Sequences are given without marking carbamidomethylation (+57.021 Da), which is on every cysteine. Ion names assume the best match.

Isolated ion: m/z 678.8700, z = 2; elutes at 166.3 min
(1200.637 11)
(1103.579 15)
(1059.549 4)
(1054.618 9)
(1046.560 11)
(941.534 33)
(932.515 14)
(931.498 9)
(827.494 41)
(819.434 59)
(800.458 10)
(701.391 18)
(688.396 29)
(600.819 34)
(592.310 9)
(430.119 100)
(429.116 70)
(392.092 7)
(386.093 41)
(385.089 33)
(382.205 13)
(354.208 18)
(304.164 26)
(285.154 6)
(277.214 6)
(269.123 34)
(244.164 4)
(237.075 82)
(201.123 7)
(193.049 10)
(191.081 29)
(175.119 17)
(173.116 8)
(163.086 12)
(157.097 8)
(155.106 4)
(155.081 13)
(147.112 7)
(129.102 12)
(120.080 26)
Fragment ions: 129.102 (a1+); 157.097 (b1+); 175.119 (y1+); 269.123 (int PGN); 285.154 (int GNI); 304.164 (y2+); 382.205 (int PGNI); 592.310 (y11-NH3++); 600.819 (y11++); 688.396 (y6+); 819.434 (y7+); 932.515 (y8+); 1046.560 (y9+); 1103.579 (y10+); 1200.637 (y11+)
Sequence: (carb)-IPGNIMSALLER
Assignment confidence: 90%
Calculated mass: 1355.7231 Da
Error: +1.7 ppm
Matched intensity: 33%
Backbone bonds with an ion: 8 of 11
Protein: DGAT1/2-independent enzyme synthesizing storage lipids (TMEM68, Q96MH6)
Residues: 311-322
Taxon: Homo sapiens
Observed mass: 1355.725 Da
Order not fixed by the main ion series: S7-L10

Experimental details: Species: Homo sapiens. Recorded for this sample: run type: fraction series; strain: HEK293; material: cells; dose: 1 mg peptide; fraction: 01. The peptides come from proteins digested with trypsin. Fragmentation was done with HCD.